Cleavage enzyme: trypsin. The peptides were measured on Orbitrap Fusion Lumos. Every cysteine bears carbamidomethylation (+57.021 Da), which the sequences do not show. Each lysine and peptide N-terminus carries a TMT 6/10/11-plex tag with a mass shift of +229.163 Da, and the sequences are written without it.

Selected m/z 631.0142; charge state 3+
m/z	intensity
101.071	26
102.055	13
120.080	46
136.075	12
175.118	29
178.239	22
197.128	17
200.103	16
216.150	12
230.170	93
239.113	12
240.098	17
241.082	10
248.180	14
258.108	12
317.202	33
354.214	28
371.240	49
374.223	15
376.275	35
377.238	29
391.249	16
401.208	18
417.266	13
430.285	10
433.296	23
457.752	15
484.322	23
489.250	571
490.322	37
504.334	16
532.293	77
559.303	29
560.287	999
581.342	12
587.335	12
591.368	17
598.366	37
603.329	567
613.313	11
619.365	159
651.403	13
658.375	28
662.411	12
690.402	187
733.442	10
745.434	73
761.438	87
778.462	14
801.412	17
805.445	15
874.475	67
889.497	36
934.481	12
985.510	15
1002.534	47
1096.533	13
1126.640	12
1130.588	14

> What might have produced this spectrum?
FLEAAQQEFNLPVR
Match probability: 99%
Alternatives: none

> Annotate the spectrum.
101.071: Imm-Q
102.055: Imm-E
120.080: Imm-F
175.118: y1
230.170: intact tag
354.214: y3-NH3
371.240: y3
377.238: b1
484.322: y4
490.322: b2
581.342: y5-NH3
591.368: a3
598.366: y5
619.365: b3
662.411: a4
690.402: b4
733.442: a5
745.434: y6
761.438: b5
874.475: y7
889.497: b6
985.510: y8-NH3
1002.534: y8
1130.588: y9

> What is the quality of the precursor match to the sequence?
The m/z calculates to 631.0140, so the error is +0.3 ppm.